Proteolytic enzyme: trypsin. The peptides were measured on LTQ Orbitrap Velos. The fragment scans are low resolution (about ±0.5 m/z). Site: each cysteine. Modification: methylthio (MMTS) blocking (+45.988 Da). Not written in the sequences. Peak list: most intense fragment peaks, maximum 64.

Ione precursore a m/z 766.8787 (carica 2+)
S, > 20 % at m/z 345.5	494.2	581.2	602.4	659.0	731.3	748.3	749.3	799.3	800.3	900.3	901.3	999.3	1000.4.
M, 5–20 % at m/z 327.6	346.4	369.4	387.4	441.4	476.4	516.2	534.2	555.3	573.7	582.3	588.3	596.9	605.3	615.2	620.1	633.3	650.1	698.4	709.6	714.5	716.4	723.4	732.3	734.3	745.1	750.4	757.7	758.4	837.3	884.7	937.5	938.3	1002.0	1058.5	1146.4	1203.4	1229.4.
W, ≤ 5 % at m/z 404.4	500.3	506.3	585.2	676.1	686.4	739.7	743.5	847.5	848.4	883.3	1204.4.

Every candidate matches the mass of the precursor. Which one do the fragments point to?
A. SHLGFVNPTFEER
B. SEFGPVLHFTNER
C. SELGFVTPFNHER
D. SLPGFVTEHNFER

C, SELGFVTPFNHER.

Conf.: almost certain
Labelled peaks: 500.3 = y8++, 506.3 = a5, 516.2 = b5-H2O, 534.2 = b5, 555.3 = y4, 573.7 = y9++, 602.4 = y10++, 605.3 = a6, 615.2 = b6-H2O, 633.3 = b6, 659.0 = y11++, 723.4 = y12++, 734.3 = b7, 757.7 = prec-H2O++, 799.3 = y6, 800.3 = y6 isotope, 883.3 = y7-NH3, 900.3 = y7, 901.3 = y7 isotope, 999.3 = y8, 1000.4 = y8 isotope, 1146.4 = y9, 1229.4 = b11